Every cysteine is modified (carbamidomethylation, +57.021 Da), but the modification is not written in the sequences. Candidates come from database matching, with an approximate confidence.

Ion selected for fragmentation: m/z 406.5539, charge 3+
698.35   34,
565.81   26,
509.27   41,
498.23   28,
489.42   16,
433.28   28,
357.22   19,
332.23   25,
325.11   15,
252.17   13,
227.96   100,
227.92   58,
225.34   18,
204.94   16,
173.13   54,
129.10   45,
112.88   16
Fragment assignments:
332.23	y3+
433.28	y4+
509.27	y9++
565.81	y10++
357.22	b3+
698.35	b6+
129.10	y1-H2O+
173.13	a2+
498.23	int(RPEN[Deamidated])
Assignment: SLRPEN[Deamidated]STGKK - 0.95
Modified residues: deamidation on N6 | Chemical formula: C50H88N16O19 | Precursor error: -1.1 ppm | Bonds covered: 6 of 10 | Precursor neutral mass: 1216.640 Da

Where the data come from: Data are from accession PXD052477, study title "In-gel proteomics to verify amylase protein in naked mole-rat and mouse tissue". The study covers Mus musculus and Heterocephalus glaber. Sample details: extract: in-gel tryptic digest. Proteins were cut into peptides with trypsin. Data were collected with HCD fragmentation on Orbitrap Exploris 480.